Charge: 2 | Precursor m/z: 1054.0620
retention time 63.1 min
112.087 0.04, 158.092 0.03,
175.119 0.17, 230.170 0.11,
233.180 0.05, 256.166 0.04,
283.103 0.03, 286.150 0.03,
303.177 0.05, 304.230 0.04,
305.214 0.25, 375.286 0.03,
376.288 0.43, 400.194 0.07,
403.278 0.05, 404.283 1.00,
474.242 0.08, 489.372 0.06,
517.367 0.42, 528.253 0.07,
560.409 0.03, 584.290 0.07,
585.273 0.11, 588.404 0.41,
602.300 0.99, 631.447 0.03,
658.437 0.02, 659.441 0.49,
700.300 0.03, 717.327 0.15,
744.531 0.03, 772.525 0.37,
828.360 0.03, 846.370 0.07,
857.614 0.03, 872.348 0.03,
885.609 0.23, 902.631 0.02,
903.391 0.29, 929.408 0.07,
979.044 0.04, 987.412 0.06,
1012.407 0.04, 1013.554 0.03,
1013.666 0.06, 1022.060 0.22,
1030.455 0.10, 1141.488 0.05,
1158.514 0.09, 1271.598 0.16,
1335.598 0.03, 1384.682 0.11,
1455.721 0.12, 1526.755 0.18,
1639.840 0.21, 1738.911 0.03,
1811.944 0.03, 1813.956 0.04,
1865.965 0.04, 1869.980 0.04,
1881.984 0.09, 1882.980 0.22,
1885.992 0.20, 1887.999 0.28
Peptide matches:
1. (tmtpro)-VIAALLQTM(ox)EDQGNQR (prob. 0.99)
Modifications: a TMTpro tag on the N-terminus and oxidation on M9
Elemental formula: C82[13C]7H152N24[15N]2O30S
Error: +1.4 ppm
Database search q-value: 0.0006
From protein: Importin-5 (IPO5, O00410)
Protein positions: 442-457
Observed mass: 2106.109 Da
Stretches of unproven order: T8-M9, G13-N14
Explained peaks:
y1: 175.119
y2: 303.177
y4: 474.242
y5: 602.300
y6: 717.327
y7: 846.370
y11: 1335.598
b1: 404.283
b2: 517.367
b3: 588.404
b4: 659.441
b5: 772.525
b6: 885.609
b7: 1013.666
y1-NH3: 158.092
y2-NH3: 286.150
y3-NH3: 400.194
y5-NH3: 585.273
y6-NH3: 700.300
y7-H2O: 828.360
y8-CH4SO: 929.408
y9-CH4SO: 1030.455
y10-CH4SO: 1158.514
y11-CH4SO: 1271.598
y12-CH4SO: 1384.682
y13-CH4SO: 1455.721
y14-CH4SO: 1526.755
y15-CH4SO: 1639.840
a1: 376.288
a2: 489.372
a3: 560.409
a4: 631.447
a5: 744.531
a6: 857.614
precursor-CH4SO^2: 1022.060
internal IAA: 256.166
imm. R-NH3: 112.087
whole tag: 305.214

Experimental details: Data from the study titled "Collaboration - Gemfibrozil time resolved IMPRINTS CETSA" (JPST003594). The sample material stems from Homo sapiens. Proteins were cut into peptides with trypsin. Spectra from Q Exactive, fragmentation method HCD.